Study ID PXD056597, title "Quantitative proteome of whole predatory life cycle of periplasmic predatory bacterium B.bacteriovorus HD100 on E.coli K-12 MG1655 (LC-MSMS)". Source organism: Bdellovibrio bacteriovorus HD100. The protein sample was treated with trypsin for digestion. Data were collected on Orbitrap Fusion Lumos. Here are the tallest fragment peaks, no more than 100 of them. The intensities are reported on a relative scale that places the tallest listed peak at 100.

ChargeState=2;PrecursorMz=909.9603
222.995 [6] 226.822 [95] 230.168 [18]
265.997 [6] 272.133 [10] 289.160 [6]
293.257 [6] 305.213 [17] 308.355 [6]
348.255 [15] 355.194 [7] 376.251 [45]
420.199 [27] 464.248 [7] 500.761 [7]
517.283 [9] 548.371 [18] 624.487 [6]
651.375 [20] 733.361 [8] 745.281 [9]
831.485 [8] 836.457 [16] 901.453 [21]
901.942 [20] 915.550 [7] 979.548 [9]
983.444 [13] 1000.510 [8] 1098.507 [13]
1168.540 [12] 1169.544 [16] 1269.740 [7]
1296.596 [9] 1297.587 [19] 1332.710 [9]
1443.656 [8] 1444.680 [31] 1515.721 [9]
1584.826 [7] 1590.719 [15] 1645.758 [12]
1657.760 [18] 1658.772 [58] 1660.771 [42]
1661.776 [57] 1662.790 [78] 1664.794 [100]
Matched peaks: 289.160 (y2 +NR), 420.199 (y3 +M), 733.361 (y6 +ALE), 983.444 (y8 +YS), 1168.540 (y10 +AN), 1296.596 (y11 +Q), 1443.656 (y12 +F), 376.251 (b1 +[TMTpro]-A), 651.375 (b3 +FQ), 836.457 (b5 +AN), 272.133 (y2-NH3), 348.255 (a1), 901.453 (precursor-NH3++), 305.213 (tag ion), 1169.544 (y10 isotope)
Best match: [TMTpro]-AFQANYSALEMNR
How sure: 0.65
Other contenders: [TMTpro]-AFQANYSAIEMNR (0.35)
Measured neutral mass: 1817.906 Da